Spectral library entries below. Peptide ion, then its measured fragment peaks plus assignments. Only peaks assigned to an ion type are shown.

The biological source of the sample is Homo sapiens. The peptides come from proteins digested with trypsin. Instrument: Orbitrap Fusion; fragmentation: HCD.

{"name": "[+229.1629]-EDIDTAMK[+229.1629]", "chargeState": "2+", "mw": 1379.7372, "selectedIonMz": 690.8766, "peakList": [[230.170,70,"tag ion"],[331.218,11,"a1"],[359.213,30,"b1"],[376.276,46,"y1"],[474.240,98,"b2"],[507.317,29,"y2"],[559.329,5,"a3"],[578.354,18,"y3"],[587.323,21,"b3"],[679.402,89,"y4"],[681.873,30,"parent-18^2"],[702.351,100,"b4"],[775.407,4,"a5"],[785.389,5,"b5-18"],[794.429,35,"y5"],[803.400,20,"b5"],[846.440,6,"a6"],[856.423,5,"b6-18"],[874.438,34,"b6"],[907.513,52,"y6"],[977.482,5,"a7"],[1005.477,30,"b7"],[1022.542,32,"y7"]]}
Confidence: 99%

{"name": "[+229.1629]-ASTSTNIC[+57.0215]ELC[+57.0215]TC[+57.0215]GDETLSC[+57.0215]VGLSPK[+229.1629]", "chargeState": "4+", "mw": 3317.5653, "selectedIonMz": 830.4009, "peakList": [[133.043,12,"immonium C(cam)"],[230.170,6,"tag ion"],[237.168,8,"y2^2"],[248.070,3,"SC[+57.0215] internal"],[262.086,5,"C[+57.0215]T internal"],[274.122,3,"IC[+57.0215] internal"],[280.683,3,"y3^2"],[290.080,11,"C[+57.0215]E internal"],[317.128,2,"C[+57.0215]VG internal"],[333.086,3,"C[+57.0215]GD internal"],[376.276,17,"y1"],[403.166,6,"IC[+57.0215]E internal"],[434.134,3,"TC[+57.0215]GD internal"],[473.328,100,"y2"],[489.288,4,"b3"],[542.350,3,"y3-18"],[560.361,47,"y3"],[576.319,7,"b4"],[659.356,4,"b5-18"],[673.445,10,"y4"],[677.367,10,"b5"],[730.467,55,"y5"],[763.415,2,"a6"],[773.397,2,"b6-18"],[791.411,54,"b6"],[876.499,5,"a7"],[904.495,41,"b7"],[989.569,6,"y7"],[1064.526,11,"b8"],[1076.598,11,"y8"],[1165.566,2,"a9"],[1189.679,3,"y9"],[1193.568,25,"b9"],[1290.741,2,"y10"],[1306.652,21,"b10"],[1466.683,4,"b11"]]}
Confidence: 99%

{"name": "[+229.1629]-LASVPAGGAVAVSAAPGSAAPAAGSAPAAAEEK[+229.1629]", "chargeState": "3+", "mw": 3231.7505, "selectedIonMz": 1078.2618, "peakList": [[155.081,5,"PG internal"],[169.097,8,"PA internal"],[224.103,5,"PGS-18 internal"],[230.170,6,"tag ion"],[240.134,15,"AAP internal"],[242.113,10,"PGS internal"],[283.140,5,"PAGG internal"],[311.171,6,"AAPA internal"],[313.151,12,"APGS internal"],[354.177,6,"PAGGA internal"],[376.275,11,"y1"],[384.188,25,"PGSAA internal"],[453.245,5,"PAGGAV internal"],[455.225,10,"PAAGSA internal"],[472.766,6,"y7^2"],[501.323,10,"b3"],[505.318,11,"y2"],[572.398,6,"a4"],[582.381,9,"b4-18"],[600.392,54,"b4"],[634.362,10,"y3"],[699.875,14,"y13^2"],[705.399,15,"y4"],[735.391,5,"y14^2"],[768.482,11,"b6"],[776.436,13,"y5"],[825.502,6,"b7"],[882.528,14,"b8"],[891.465,12,"y18^2"],[944.525,99,"y7"],[953.562,57,"b9"],[1015.563,19,"y8"],[1052.631,28,"b10"],[1102.595,13,"y9"],[1123.668,29,"b11"],[1159.615,38,"y10"],[1222.736,25,"b12"],[1230.654,20,"y11"],[1301.692,5,"y12"],[1309.766,11,"b13"],[1362.793,9,"b14-18"],[1380.806,19,"b14"],[1398.742,100,"y13"],[1451.843,52,"b15"],[1469.780,20,"y14"],[1540.813,6,"y15"],[1781.922,36,"y18"],[1835.031,5,"b20"]]}
Confidence: 99%